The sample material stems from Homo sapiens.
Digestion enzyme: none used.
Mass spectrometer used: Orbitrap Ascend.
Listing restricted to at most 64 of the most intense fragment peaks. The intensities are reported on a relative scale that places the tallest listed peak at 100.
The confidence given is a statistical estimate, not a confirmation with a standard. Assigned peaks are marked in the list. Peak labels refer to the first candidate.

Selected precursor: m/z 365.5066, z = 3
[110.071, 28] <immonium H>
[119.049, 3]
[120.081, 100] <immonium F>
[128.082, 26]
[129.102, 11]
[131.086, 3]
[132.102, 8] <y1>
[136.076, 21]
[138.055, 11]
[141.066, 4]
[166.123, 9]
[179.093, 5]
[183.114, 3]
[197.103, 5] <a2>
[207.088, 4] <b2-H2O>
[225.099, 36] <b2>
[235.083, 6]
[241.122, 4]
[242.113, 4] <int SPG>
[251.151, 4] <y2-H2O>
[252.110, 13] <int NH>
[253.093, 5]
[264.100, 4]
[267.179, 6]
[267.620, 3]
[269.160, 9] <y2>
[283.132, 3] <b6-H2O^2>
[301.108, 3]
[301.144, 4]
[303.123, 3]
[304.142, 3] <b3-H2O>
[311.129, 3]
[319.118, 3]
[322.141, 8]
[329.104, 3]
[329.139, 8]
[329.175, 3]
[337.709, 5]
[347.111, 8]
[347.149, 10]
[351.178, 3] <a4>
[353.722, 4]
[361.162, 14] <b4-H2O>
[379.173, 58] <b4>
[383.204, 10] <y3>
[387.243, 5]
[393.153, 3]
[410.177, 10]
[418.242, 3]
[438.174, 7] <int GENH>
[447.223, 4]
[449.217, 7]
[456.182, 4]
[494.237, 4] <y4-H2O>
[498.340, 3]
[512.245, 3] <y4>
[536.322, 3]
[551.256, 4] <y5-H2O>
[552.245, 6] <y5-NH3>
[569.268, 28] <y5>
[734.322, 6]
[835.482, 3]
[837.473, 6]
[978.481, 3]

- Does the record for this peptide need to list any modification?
  Modifications to report: none.

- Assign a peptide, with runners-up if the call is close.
  HSPGFGENHL
Confidence in the match: 0.99